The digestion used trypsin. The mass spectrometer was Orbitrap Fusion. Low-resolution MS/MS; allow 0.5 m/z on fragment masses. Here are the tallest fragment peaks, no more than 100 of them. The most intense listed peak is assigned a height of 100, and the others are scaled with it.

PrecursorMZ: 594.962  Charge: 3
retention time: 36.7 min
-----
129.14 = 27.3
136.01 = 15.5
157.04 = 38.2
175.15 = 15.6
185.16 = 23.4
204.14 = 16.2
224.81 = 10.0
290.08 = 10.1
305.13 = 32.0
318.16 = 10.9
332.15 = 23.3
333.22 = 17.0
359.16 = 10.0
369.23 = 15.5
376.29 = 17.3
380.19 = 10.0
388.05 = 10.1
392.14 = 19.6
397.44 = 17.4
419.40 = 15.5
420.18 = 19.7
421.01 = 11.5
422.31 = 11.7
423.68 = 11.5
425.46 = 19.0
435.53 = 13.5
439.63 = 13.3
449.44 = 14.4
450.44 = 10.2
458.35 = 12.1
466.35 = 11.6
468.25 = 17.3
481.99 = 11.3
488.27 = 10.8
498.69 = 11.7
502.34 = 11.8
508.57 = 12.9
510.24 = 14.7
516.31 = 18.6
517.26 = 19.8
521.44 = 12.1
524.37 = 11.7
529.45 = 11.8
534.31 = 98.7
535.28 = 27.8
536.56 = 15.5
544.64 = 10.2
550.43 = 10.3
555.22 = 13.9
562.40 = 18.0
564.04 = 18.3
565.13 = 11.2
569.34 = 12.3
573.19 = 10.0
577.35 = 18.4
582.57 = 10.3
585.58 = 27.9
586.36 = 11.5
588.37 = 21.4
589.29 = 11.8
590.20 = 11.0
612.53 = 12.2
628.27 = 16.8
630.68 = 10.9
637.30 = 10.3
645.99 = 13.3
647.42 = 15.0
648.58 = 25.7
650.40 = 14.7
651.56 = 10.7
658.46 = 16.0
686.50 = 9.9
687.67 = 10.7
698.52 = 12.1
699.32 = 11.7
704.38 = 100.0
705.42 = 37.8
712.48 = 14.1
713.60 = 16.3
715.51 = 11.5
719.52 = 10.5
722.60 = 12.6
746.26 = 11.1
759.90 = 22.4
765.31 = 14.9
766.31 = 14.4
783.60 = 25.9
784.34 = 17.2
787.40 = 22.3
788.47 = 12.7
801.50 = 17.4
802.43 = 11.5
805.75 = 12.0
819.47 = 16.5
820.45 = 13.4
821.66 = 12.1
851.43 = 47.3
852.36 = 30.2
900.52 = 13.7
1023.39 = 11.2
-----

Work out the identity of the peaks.
y8 (704.38), y6 (534.31), y9 (851.43), a2 (157.04), y8 iso1 (705.42), y3 (305.13), y9 iso1 (852.36), y6 iso1 (535.28), y1-H2O (129.14), b2 (185.16), b3 (332.15), b6 (588.37), y6-H2O (516.31), y4 (376.29), b7-NH3 (628.27), y2 (204.14), y7 (647.42), y4-NH3 (359.16)

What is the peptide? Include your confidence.
- AIM(+15.99)ANAGSSLM(+15.99)GIGTATGK	99%